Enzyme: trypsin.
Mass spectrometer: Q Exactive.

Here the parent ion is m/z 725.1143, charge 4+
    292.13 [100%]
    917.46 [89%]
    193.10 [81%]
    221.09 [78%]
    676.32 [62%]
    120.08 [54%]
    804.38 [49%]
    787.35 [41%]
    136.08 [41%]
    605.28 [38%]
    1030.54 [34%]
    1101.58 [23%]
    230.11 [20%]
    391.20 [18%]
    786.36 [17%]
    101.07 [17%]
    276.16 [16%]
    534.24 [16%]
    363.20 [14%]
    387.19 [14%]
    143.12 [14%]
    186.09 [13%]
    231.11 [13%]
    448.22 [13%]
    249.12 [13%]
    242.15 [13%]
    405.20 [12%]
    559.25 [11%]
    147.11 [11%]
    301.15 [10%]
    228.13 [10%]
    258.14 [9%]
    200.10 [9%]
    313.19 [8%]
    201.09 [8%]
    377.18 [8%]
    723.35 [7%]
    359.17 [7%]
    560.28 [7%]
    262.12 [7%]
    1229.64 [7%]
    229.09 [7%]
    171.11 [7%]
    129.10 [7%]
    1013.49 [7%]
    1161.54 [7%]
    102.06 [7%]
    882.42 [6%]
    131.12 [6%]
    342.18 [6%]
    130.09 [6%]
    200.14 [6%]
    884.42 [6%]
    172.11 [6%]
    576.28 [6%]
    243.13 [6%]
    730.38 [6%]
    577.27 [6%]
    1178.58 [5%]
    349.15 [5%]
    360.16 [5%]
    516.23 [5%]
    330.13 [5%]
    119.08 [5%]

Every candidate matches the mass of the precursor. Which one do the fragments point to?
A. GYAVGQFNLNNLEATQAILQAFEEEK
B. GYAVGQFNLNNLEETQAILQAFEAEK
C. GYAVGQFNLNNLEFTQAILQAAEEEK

The answer is GYAVGQFNLNNLEFTQAILQAAEEEK, option C.

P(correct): 99%
Fragment annotation: 147.11 y1; 276.16 y2; 405.20 y3; 534.24 y4; 605.28 y5; 676.32 y6; 804.38 y7; 917.46 y8; 1030.54 y9; 1101.58 y10; 1229.64 y11; 221.09 b2; 292.13 b3; 391.20 b4; 448.22 b5; 576.28 b6; 723.35 b7; 129.10 y1-H2O; 130.09 y1-NH3; 258.14 y2-H2O; 387.19 y3-H2O; 516.23 y4-H2O; 786.36 y7-H2O; 787.35 y7-NH3; 559.25 b6-NH3; 1161.54 b11-NH3; 193.10 a2; 363.20 a4; 143.12 int(AV-CO); 171.11 int(AV); 172.11 int(QA-CO); 186.09 int(GQ); 200.10 int(QA); 200.14 int(NL-CO); 201.09 int(AE); 228.13 int(NL); 229.09 int(NN); 230.11 int(TQ); 231.11 int(FT-H2O); 242.15 int(LQ); 243.13 int(LE); 249.12 int(FT); 262.12 int(FN); 301.15 int(TQA); 313.19 int(QAI); 330.13 int(AEE); 359.17 int(FTQ-H2O); 377.18 int(FTQ); 101.07 immonium Q; 102.06 immonium E; 120.08 immonium F; 136.08 immonium Y